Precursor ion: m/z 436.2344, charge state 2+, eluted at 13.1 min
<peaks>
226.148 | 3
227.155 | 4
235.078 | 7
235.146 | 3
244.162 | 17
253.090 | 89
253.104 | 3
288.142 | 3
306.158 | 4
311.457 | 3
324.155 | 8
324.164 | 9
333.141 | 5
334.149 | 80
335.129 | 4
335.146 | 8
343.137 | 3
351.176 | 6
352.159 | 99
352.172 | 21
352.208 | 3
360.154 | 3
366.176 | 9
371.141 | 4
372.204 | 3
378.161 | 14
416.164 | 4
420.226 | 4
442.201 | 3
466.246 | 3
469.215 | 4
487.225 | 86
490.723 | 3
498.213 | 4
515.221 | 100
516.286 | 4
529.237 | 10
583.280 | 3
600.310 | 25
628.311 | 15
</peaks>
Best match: HDVYIPK
Match confidence: likely, 75%
Annotation: 235.078 (b2-H2O), 244.162 (y2), 253.090 (b2), 324.164 (a3), 334.149 (b3-H2O), 352.159 (b3), 378.161 (int DVY), 487.225 (a4), 515.221 (b4), 600.310 (a5), 628.311 (b5)

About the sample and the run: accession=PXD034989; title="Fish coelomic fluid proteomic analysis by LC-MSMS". enzyme=trypsin. The experiment used timsTOF Pro as its mass spectrometer.